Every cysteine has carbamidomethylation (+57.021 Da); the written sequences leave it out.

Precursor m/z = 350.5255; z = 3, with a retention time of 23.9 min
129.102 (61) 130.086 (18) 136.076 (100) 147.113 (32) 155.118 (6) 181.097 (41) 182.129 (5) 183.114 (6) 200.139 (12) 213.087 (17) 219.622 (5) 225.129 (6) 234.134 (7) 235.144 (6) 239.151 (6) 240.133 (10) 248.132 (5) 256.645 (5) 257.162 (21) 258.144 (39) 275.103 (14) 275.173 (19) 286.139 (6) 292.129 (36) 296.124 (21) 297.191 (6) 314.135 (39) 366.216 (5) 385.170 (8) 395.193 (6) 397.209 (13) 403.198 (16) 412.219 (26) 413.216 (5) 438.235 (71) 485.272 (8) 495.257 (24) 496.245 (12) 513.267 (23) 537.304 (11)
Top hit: KAPDTVYQK (99%)
Mods: none | Chemical formula: C47H76N12O15 | Calculated mass: 1048.5553 Da | Bonds covered: 7 of 8 | Source protein: Egg-specific protein (693022, Q17219) | Protein positions: 542-550 | Precursor neutral mass: 1048.555 Da | Order not fixed by the main ion series: K1-A2
Identified fragments: y1+ at 147.113 | y2+ at 275.173 | y3+ at 438.235 | y3++ at 219.622 | y4+ at 537.304 | b2+ at 200.139 | b3+ at 297.191 | b4+ at 412.219 | b5+ at 513.267 | y1-H2O+ at 129.102 | y1-NH3+ at 130.086 | y2-H2O+ at 257.162 | y2-NH3+ at 258.144 | b2-H2O+ at 182.129 | b2-NH3+ at 183.114 | b4-NH3+ at 395.193 | b5-H2O+ at 495.257 | b5-NH3+ at 496.245 | b5-H2O++ at 248.132 | a5+ at 485.272 | PD internal at 213.087 | YQ internal at 292.129 | PDT-H2O internal at 296.124 | PDT internal at 314.135 | APDT internal at 385.170 | Y immonium at 136.076

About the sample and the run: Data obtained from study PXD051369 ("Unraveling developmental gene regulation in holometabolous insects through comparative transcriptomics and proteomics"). Origin (species): Bombyx mori. Sample details: material: whole animal; time: egg, freshly laid (white); stage: egg. Proteins were subjected to digestion with trypsin. Instrument: Orbitrap Exploris 480; fragmentation: HCD.